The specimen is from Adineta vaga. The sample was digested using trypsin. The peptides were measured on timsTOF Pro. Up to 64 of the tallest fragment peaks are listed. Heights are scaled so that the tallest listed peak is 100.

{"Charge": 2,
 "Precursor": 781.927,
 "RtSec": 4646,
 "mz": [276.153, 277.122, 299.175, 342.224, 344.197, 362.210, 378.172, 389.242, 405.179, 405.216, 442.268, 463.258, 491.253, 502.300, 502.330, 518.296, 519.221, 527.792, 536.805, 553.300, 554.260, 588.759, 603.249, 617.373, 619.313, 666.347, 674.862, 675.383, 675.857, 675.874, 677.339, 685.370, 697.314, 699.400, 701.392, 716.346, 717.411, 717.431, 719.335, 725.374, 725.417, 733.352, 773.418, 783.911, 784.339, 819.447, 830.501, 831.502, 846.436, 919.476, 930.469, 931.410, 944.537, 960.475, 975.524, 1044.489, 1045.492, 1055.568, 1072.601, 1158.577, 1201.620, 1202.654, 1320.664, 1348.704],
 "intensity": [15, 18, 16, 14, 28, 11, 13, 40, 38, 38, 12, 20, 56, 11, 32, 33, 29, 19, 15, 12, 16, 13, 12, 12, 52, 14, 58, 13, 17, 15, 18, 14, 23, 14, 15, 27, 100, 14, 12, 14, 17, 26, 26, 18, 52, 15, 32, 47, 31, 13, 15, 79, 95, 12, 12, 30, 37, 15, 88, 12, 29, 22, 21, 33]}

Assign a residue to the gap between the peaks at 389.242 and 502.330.
The separation is 113.088, consistent with leucine or isoleucine (L/I) at residue mass 113.084.

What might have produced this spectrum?
- LTFEQNITNLIEK | firm

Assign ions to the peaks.
m/z 276.153: y2+
m/z 344.197: b3-H2O+
m/z 362.210: b3+
m/z 389.242: y3+
m/z 405.179: FEQ internal
m/z 442.268: ITNL internal
m/z 463.258: a4+
m/z 491.253: b4+
m/z 502.330: y4+
m/z 519.221: FEQN internal
m/z 527.792: y9-H2O++
m/z 536.805: y9++
m/z 619.313: b5+
m/z 666.347: y11-NH3++
m/z 674.862: y11++
m/z 699.400: y6-H2O+
m/z 717.411: y6+
m/z 725.374: y12++
m/z 733.352: b6+
m/z 773.418: prec-NH3++
m/z 830.501: y7+
m/z 846.436: b7+
m/z 930.469: b8-NH3+
m/z 944.537: y8+
m/z 1044.489: b9-NH3+
m/z 1045.492: b9-NH3+ 13C
m/z 1055.568: y9-NH3+
m/z 1072.601: y9+
m/z 1201.620: y10+
m/z 1348.704: y11+

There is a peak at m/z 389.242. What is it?
m/z 389.242 corresponds to y3+, i.e. the last 3 residues (IEK), charge 1+.